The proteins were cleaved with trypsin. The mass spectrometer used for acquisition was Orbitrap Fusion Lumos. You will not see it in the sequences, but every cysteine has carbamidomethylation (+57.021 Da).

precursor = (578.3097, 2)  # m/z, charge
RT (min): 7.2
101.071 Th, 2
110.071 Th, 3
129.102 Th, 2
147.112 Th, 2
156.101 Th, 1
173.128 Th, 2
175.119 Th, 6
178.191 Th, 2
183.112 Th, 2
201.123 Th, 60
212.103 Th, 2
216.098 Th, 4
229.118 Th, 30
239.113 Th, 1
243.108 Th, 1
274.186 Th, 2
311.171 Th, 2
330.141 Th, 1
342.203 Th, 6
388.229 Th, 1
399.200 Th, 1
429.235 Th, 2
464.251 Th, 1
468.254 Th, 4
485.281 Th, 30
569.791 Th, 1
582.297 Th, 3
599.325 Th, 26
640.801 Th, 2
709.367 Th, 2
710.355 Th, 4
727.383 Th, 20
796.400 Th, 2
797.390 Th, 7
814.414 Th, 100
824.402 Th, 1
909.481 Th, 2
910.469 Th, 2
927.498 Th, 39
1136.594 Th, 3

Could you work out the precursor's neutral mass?
1154.605 Da, obtained as 2 × (m/z − 1.00728).

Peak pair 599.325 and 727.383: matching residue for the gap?
Difference 128.058, in line with glutamine (Q) (residue mass 128.059).

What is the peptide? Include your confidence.
DIISQNPNVR [99%]

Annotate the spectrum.
814.414 is y7, 201.123 is a2, 927.498 is y8, 229.118 is b2, 485.281 is y4, 599.325 is y5, 727.383 is y6, 797.390 is y7-NH3, 175.119 is y1, 342.203 is b3, 710.355 is y6-NH3, 216.098 is internal-SQ, 468.254 is y4-NH3, 582.297 is y5-NH3, 910.469 is y8-NH3, 311.171 is internal-PNV, 212.103 is internal-NP, 101.071 is Imm-Q, 796.400 is y7-H2O, 429.235 is b4, 274.186 is y2, 909.481 is y8-H2O, 330.141 is internal-SQN, 243.108 is internal-QN, 399.200 is y7-NH3 2+, 569.791 is precursor-NH3 2+, 464.251 is y8 2+, 388.229 is y3

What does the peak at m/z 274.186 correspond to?
Peak at m/z 274.186, assigned y2: the last 2 residues (VR), charge 1+.